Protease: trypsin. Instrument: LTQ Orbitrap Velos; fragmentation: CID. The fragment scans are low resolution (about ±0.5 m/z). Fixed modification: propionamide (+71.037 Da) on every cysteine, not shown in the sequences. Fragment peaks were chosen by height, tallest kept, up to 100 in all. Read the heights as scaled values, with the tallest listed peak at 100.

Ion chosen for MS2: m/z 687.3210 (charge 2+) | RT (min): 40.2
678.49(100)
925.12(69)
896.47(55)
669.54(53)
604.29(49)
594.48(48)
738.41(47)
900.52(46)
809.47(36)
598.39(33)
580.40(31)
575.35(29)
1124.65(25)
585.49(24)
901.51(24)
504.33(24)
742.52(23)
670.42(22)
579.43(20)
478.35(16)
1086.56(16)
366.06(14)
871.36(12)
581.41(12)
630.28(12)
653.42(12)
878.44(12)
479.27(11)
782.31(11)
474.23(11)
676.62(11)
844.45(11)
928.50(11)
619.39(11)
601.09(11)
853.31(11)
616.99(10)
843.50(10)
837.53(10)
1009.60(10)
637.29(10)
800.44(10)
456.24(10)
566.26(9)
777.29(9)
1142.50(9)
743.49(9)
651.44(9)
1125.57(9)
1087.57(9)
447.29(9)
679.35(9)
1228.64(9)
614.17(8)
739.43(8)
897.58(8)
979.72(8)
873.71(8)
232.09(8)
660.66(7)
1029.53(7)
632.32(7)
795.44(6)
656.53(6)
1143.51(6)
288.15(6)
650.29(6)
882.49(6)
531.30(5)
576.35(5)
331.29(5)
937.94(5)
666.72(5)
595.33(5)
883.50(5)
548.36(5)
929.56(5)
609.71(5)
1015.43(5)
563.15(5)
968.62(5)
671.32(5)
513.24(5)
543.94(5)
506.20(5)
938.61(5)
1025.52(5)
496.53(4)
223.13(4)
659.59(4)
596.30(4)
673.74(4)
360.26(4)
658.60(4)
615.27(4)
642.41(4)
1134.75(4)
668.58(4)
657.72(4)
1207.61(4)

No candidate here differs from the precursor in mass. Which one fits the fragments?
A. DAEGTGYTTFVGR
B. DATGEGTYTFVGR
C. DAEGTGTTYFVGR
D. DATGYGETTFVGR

Best fit: B
How many b and y ions does each candidate match? 13 for A, 19 for B, 13 for C and 14 for D.

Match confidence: almost certain
Explained peaks: 232.09 (y2), 331.29 (y3), 478.35 (y4), 579.43 (y5), 742.52 (y6), 843.50 (y7), 900.52 (y8), 1029.53 (y9), 1086.56 (y10), 543.94 (y10 2+), 594.48 (y11 2+), 288.15 (b3), 474.23 (b5), 531.30 (b6), 632.32 (b7), 795.44 (b8), 896.47 (b9), 1142.50 (b11), 882.49 (y8-H2O), 456.24 (b5-H2O), 513.24 (b6-H2O), 777.29 (b8-H2O), 878.44 (b9-H2O), 1025.52 (b10-H2O), 1124.65 (b11-H2O), 678.49 (precursor-H2O 2+), 743.49 (y6 13C), 897.58 (b9 13C), 901.51 (y8 13C), 1087.57 (y10 13C), 1125.57 (b11-H2O 13C), 1143.51 (b11 13C)